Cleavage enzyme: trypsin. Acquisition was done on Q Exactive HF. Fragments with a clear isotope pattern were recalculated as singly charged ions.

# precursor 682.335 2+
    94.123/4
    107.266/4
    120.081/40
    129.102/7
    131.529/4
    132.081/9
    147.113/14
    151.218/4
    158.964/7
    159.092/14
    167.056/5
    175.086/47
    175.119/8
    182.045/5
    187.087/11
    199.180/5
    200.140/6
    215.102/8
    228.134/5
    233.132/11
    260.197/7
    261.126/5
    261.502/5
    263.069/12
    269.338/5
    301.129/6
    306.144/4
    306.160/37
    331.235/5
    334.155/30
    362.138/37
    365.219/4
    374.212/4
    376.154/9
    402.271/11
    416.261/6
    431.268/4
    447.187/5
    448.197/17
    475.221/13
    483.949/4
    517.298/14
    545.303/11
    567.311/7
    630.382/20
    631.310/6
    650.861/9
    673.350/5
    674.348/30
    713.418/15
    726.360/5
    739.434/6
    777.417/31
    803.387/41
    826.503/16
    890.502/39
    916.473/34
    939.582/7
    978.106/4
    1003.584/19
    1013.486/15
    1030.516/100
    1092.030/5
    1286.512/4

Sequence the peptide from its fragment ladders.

Precursor: m/z 682.335; charge: 2+; neutral mass: 1362.655 Da.

Starting from water plus a proton (19.018), the y series reads from the C-terminus:
y1 175.119: +156.101 = R
y3 416.261: +241.142 = a gap consistent with L/I + Q
y4 545.303: +129.042 = E
y5 674.348: +129.045 = E
y6 803.387: +129.039 = E
y7 916.473: +113.086 = L/I
y8 1030.516: +114.043 = N
The last y ion falls 333.15 short of MH+, which corresponds to a gap consistent with F + W

b ladder from the N-terminus, baseline proton = 1.007:
b2 334.155: +333.148 = a gap consistent with F + W
b3 448.197: +114.042 = N

What the steps support is <333.148>NLEEE<241.142>R; they leave the rest open. I and L are not distinguished.

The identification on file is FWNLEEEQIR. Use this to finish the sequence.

333.148: FW, 333.148 by calculation
241.142: QI, 241.143 by calculation
Its calculated mass is 1362.657 Da, and the precursor gives 1362.655.

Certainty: very strong
Fragment matches:
ion	m/z
immonium F	120.081
immonium W	159.092
y1	175.119
internal NL-CO	200.140
internal NL	228.134
internal WN	301.129
a2	306.160
b2	334.155
y3	416.261
b3	448.197
y4	545.303
y5	674.348
y6	803.387
y7	916.473
y8-NH3	1013.486
y8	1030.516